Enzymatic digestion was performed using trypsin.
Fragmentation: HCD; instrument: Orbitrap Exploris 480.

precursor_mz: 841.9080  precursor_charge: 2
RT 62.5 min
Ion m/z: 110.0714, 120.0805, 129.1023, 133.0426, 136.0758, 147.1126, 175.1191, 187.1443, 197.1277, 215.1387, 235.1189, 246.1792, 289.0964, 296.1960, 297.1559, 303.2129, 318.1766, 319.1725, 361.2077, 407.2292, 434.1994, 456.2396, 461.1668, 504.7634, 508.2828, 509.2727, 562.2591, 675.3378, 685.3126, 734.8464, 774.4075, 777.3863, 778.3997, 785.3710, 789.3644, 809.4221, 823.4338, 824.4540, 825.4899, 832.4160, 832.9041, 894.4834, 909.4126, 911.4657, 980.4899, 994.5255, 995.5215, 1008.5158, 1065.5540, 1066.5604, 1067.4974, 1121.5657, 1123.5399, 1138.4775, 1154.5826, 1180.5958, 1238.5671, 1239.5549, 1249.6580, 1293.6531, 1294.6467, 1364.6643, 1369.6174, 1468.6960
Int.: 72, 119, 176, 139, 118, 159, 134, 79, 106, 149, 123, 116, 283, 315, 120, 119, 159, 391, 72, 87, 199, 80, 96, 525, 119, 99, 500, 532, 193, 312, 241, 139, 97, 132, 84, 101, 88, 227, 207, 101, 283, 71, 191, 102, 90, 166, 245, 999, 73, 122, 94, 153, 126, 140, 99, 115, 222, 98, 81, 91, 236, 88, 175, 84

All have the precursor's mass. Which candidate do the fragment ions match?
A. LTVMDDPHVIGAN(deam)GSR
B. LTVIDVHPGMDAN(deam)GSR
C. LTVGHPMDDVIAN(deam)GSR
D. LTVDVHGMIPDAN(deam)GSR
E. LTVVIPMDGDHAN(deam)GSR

A

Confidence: 99%
Matched peaks: y10 = 1008.52; y7 = 675.34; y10++ = 504.76; y6 = 562.26; y3 = 319.17; b3-H2O = 296.20; y14++ = 734.85; precursor-H2O++ = 832.90; y8 = 774.41; y12 = 1238.57; y4 = 434.20; y13++ = 685.31; b8 = 909.41; y13 = 1369.62; b10 = 1121.57; b2 = 215.14; y1 = 175.12; y15++ = 785.37; y11 = 1123.54; internal-PH = 235.12; b2-H2O = 197.13; y9 = 911.47; internal-VMDD = 461.17; b13 = 1364.66; y14 = 1468.70; y9++ = 456.24; a2 = 187.14; imm(H) = 110.07